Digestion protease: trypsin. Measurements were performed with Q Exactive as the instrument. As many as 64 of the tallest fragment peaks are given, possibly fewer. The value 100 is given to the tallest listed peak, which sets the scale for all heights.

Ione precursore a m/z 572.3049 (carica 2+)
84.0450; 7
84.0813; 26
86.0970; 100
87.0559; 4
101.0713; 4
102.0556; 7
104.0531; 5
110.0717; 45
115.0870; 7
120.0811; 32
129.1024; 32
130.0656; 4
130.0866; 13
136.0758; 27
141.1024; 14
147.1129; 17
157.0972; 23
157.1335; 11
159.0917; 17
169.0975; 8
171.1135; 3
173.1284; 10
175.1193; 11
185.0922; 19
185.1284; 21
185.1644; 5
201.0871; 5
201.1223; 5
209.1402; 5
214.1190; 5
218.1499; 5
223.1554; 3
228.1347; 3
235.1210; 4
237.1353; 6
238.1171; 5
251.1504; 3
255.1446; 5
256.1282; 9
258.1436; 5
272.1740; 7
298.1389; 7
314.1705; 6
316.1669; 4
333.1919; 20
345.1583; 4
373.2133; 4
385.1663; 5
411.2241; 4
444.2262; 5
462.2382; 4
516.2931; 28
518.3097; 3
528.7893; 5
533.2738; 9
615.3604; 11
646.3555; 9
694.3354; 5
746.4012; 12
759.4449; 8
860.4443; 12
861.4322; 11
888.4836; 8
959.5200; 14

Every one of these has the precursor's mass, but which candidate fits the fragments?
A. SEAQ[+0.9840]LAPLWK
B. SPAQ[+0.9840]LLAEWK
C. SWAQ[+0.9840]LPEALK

SPAQ[+0.9840]LLAEWK (B).

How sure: 0.99
Fragment matches:
- imm. L/I, 86.10
- y1-H2O, 129.10
- imm. K-NH3, 84.08
- a2, 157.10
- y2, 333.19
- b2, 185.09
- y1, 147.11
- imm. W, 159.09
- y8, 959.52
- y1-NH3, 130.09
- y4, 533.27
- b3, 256.13
- y5, 646.36
- y6, 759.44
- y7, 888.48
- imm. E-H2O, 84.05
- internal PAQ[+0.9840], 298.14
- imm. E, 102.06
- internal AQ[+0.9840]L, 314.17
- y9 2+, 528.79
- y3-H2O, 444.23
- b3-H2O, 238.12
- y3, 462.24
- internal PAQ[+0.9840]L, 411.22
- y2-NH3, 316.17
- a3, 228.13